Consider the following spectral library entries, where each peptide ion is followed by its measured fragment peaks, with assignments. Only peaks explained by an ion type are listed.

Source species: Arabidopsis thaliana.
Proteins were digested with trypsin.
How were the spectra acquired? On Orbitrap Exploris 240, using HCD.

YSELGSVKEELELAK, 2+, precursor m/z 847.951
129.1027; 100.0 [y1-18]
130.0867; 28.4 [y1-17]
136.0761; 56.3 [immonium Y]
147.1134; 63.9 [y1]
200.1407; 13.8 [y2-18]
217.0829; 11.0 [internal SE]
218.1506; 57.0 [y2]
223.1099; 16.8 [a2]
233.0932; 18.0 [b2-18]
251.1032; 22.7 [b2]
331.2364; 20.4 [y3]
362.1374; 43.9 [b3-18]
380.1470; 34.1 [b3]
460.2784; 9.8 [y4]
573.3533; 9.2 [y5]
601.8375; 10.5 [y11^2]
658.3839; 22.9 [y12^2]
702.3993; 9.8 [y6]
718.3370; 9.2 [b7-18]
722.9004; 18.5 [y13^2]
766.4166; 25.8 [y14^2]
813.4335; 9.4 [y7-18]
831.4427; 25.0 [y7]
838.9453; 14.8 [parent-18^2]
959.5486; 28.2 [y8]
1058.5970; 16.0 [y9]
1122.5304; 12.6 [b10]
1145.6450; 14.3 [y10]
1202.6707; 56.7 [y11]
1315.7682; 17.0 [y12]
1364.6571; 14.1 [b12]
Probability correct: 0.99

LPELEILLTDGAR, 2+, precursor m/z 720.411
175.1200; 57.3 [y1]
183.1497; 92.1 [a2]
211.1442; 50.0 [b2]
303.1795; 65.2 [y3]
340.1879; 93.0 [b3]
469.2318; 44.5 [internal PELE]
519.2516; 30.2 [y5]
582.3162; 52.4 [b5]
663.8688; 59.4 [y12^2]
695.3972; 29.3 [b6]
745.4229; 100.0 [y7]
858.5159; 75.7 [y8]
987.5502; 81.4 [y9]
1100.6385; 70.1 [y10]
1229.6877; 50.4 [y11]
Probability correct: 0.99

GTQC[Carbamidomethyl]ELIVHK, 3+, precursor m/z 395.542
110.0715; 87.1 [immonium H]
129.1027; 100.0 [y1-18]
130.0866; 36.6 [y1-17]
131.0818; 84.4 [a2]
141.0661; 33.1 [b2-18]
147.1133; 69.6 [y1]
159.0774; 45.5 [b2]
209.1407; 11.6 [internal VH-28]
215.1400; 22.0 [internal EL-28]
237.1354; 59.1 [internal VH]
243.1360; 13.2 [internal EL]
248.6676; 9.7 [y4^2]
262.0876; 9.8 [internal C[Carbamidomethyl]E-28]
266.1638; 44.2 [y2-18]
272.0703; 31.2 [internal C[Carbamidomethyl]E-18]
284.1729; 86.2 [y2]
290.0819; 13.6 [internal C[Carbamidomethyl]E]
350.2217; 16.6 [internal IVH]
360.7254; 11.7 [y6-18^2]
383.2421; 72.9 [y3]
403.1661; 8.7 [internal C[Carbamidomethyl]EL]
449.7486; 13.5 [y7^2]
496.3258; 50.4 [y4]
504.7696; 28.7 [y8-18^2]
505.2659; 43.2 [y8-17^2]
555.2903; 13.3 [y9-18^2]
558.2001; 17.5 [b5-18]
609.4141; 27.3 [y5]
738.4505; 19.5 [y6]
Probability correct: 0.99